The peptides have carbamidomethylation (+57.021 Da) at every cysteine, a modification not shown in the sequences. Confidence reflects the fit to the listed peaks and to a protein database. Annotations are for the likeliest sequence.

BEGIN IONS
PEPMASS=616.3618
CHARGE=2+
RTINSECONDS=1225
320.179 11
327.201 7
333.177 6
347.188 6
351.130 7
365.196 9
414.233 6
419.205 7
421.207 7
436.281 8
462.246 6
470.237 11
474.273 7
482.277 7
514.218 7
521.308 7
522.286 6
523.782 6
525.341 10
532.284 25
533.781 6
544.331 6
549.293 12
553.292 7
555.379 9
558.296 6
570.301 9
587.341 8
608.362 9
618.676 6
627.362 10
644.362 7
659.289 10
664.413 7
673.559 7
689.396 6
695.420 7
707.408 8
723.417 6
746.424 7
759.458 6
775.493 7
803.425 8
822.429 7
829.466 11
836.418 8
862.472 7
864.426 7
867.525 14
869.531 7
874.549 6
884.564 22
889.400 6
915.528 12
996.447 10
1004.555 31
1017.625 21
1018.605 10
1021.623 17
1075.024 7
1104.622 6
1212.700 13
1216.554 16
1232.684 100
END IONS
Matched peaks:
ion	m/z
y4+	474.273
y5+	587.341
y8+	884.564
y9+	1021.623
b4+	419.205
b5+	532.284
y8-NH3+	867.525
b6-H2O+	627.362
a3+	320.179
Proposed peptides:
* N[-17.0265]LHALILVNNK - 0.60
* NLHALILVNN[-17.0265]K - 0.05
* NLHALILVN[-17.0265]NK - 0.05
Same sequence; the site is what is uncertain.

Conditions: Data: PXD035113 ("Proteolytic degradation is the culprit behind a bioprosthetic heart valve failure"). The biological source of the sample is Homo sapiens. Protein digestion was performed with trypsin. For these measurements the instrument was maXis.